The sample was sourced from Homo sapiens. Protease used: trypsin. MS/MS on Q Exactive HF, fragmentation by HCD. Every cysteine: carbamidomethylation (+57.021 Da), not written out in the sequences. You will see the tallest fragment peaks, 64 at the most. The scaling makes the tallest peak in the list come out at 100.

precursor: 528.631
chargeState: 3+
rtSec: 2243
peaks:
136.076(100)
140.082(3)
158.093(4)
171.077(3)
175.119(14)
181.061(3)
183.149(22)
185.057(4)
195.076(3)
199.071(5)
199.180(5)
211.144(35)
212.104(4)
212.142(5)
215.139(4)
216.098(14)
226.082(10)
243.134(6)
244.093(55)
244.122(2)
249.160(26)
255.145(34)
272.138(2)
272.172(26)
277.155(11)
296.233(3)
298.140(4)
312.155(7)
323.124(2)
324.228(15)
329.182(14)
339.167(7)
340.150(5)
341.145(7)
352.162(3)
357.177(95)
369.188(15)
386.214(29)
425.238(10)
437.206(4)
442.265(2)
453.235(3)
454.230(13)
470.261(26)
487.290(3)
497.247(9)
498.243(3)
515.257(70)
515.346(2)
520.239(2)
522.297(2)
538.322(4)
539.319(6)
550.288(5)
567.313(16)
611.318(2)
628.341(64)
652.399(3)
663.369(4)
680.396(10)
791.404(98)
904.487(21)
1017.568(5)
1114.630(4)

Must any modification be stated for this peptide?
No, none to report.

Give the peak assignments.
175.119 -> y1+, 272.172 -> y2+, 386.214 -> y3+, 515.257 -> y4+, 628.341 -> y5+, 791.404 -> y6+, 904.487 -> y7+, 1017.568 -> y8+, 1114.630 -> y9+, 244.093 -> b2+, 357.177 -> b3+, 470.261 -> b4+, 567.313 -> b5+, 680.396 -> b6+, 158.093 -> y1-NH3+, 255.145 -> y2-NH3+, 369.188 -> y3-NH3+, 497.247 -> y4-H2O+, 611.318 -> y5-NH3+, 226.082 -> b2-H2O+, 339.167 -> b3-H2O+, 340.150 -> b3-NH3+, 453.235 -> b4-NH3+, 550.288 -> b5-NH3+, 663.369 -> b6-NH3+, 216.098 -> a2+, 329.182 -> a3+, 442.265 -> a4+, 539.319 -> a5+, 652.399 -> a6+, 183.149 -> int. IP-CO, 211.144 -> int. IP, 212.104 -> int. NP, 215.139 -> int. EL-CO, 243.134 -> int. EL, 249.160 -> int. IY-CO, 277.155 -> int. IY, 324.228 -> int. LIP, 341.145 -> int. ENP, 454.230 -> int. LENP, 487.290 -> int. PLIY, 520.239 -> int. YLEN, 136.076 -> Y immonium

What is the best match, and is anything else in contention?
NELIPLIYLENPR
Assignment confidence: almost certain
Close rivals: none found